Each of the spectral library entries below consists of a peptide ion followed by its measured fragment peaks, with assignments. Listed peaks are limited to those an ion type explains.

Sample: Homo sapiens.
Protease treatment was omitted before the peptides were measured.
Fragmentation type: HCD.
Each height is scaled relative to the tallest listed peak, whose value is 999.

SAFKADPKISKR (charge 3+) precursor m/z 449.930
* peak(120.081, 161) F immonium
* peak(131.082, 118) a2
* peak(159.076, 62) b2
* peak(175.119, 138) y1
* peak(226.155, 217) internal-PK
* peak(276.171, 134) internal-FK
* peak(303.213, 32) y2
* peak(306.145, 42) b3
* peak(307.704, 39) y5-NH3++
* peak(315.166, 184) internal-KAD
* peak(316.217, 170) y5++
* peak(339.239, 68) internal-PKI
* peak(356.231, 28) y6-NH3++
* peak(364.743, 999) y6++
* peak(390.246, 240) y3
* peak(434.238, 31) b4
* peak(462.234, 157) internal-FKAD
* peak(486.299, 36) y4-NH3
* peak(487.268, 57) b5-H2O
* peak(503.330, 841) y4
* peak(505.276, 45) b5
* peak(513.316, 28) y9-NH3++
* peak(521.824, 57) y9++
* peak(595.352, 55) y10++
* peak(602.284, 30) b6-H2O
* peak(620.304, 608) b6
* peak(631.426, 347) y5
* peak(728.484, 121) y6
Match probability: 0.99

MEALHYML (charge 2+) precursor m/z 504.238
* peak(110.072, 401) H immonium
* peak(132.102, 284) y1
* peak(136.076, 546) Y immonium
* peak(233.095, 999) a2
* peak(261.090, 464) b2
* peak(263.143, 198) y2
* peak(322.187, 745) internal-ALH
* peak(332.128, 175) b3
* peak(373.166, 244) b6++
* peak(451.231, 360) internal-EALH
* peak(485.250, 551) internal-ALHY
* peak(554.275, 268) a5
* peak(563.266, 384) y4
* peak(582.268, 472) b5
* peak(745.330, 453) b6
* peak(747.384, 354) y6
* peak(876.425, 340) y7
Match probability: 0.99

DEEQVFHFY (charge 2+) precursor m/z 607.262
* peak(110.071, 126) H immonium
* peak(120.081, 269) F immonium
* peak(136.076, 277) Y immonium
* peak(217.082, 999) a2
* peak(240.098, 214) internal-EQ-H2O
* peak(245.077, 797) b2
* peak(258.108, 137) internal-EQ
* peak(285.135, 619) internal-FH
* peak(329.150, 153) y2
* peak(374.120, 164) b3
* peak(432.205, 164) internal-FHF
* peak(466.209, 499) y3
* peak(613.276, 427) y4
* peak(712.344, 264) y5
* peak(823.387, 183) y6-NH3
* peak(840.401, 206) y6
* peak(969.454, 305) y7
Match probability: 0.99

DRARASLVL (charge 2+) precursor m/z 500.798
* peak(132.102, 195) y1
* peak(231.170, 164) y2
* peak(250.141, 165) b4++
* peak(255.109, 117) b2-NH3
* peak(315.178, 149) a3
* peak(320.169, 74) b6-H2O++
* peak(320.662, 128) b6-NH3++
* peak(329.175, 213) b6++
* peak(385.718, 312) b7++
* peak(435.252, 252) b8++
* peak(443.285, 623) y8++
* peak(491.794, 110) p-H2O++
* peak(492.288, 151) p-NH3++
* peak(553.287, 148) b5-NH3
* peak(640.317, 791) b6-NH3
* peak(729.469, 122) y7
* peak(753.401, 999) b7-NH3
* peak(770.429, 78) b7
* peak(852.469, 152) b8-NH3
Match probability: 0.99

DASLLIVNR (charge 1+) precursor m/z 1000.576
* peak(112.087, 112) R-NH3 immonium
* peak(175.119, 468) y1
* peak(227.175, 131) internal-LL
* peak(274.103, 696) b3
* peak(289.161, 232) y2
* peak(314.209, 80) internal-SLL
* peak(359.193, 195) a4
* peak(369.177, 950) b4-H2O
* peak(385.243, 112) internal-ASLL
* peak(387.186, 999) b4
* peak(388.229, 106) y3
* peak(482.256, 126) b5-H2O
* peak(500.271, 833) b5
* peak(613.353, 150) b6
* peak(614.399, 109) y5
* peak(885.551, 531) y8
Match probability: 0.99